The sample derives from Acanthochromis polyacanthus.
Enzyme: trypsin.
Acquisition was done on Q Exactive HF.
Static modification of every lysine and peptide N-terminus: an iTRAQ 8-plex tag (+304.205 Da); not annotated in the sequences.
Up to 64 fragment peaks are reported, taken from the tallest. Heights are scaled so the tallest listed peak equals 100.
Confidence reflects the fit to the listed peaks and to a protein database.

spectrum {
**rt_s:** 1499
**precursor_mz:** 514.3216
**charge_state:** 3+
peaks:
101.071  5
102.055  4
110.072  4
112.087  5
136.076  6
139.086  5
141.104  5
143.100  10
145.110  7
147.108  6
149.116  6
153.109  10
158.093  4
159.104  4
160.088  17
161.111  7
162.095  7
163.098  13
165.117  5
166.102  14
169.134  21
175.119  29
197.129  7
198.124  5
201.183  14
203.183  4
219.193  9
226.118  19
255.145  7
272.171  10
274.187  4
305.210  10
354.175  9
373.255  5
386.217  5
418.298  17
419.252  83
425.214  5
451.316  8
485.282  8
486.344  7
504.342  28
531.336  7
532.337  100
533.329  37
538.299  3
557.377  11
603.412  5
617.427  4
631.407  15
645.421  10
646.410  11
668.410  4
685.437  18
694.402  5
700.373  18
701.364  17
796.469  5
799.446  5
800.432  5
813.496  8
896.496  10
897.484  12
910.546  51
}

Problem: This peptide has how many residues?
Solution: The peptide is 11 residues long.

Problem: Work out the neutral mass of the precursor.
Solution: 1539.943 Da, the result of (m/z minus 1.00728) times 3.

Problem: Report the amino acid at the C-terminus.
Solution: Arginine, symbol R.

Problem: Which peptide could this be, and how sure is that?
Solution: NLVPQQALVVR, probability 0.99

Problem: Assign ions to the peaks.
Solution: {"175.119": "y_1", "274.187": "y_2", "373.255": "y_3", "486.344": "y_4", "557.377": "y_5", "685.437": "y_6", "813.496": "y_7", "910.546": "y_8", "419.252": "b_1", "532.337": "b_2", "631.407": "b_3", "158.093": "y_1-17", "668.410": "y_6-17", "796.469": "y_7-17", "504.342": "a_2", "603.412": "a_3", "169.134": "int VP-28", "197.129": "int VP", "198.124": "int PQ-28", "226.118": "int PQ", "354.175": "int PQQ", "425.214": "int PQQA", "538.299": "int PQQAL", "101.071": "imm Q", "112.087": "imm R-17", "305.210": "cleaved tag"}

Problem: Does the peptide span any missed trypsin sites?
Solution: No, none.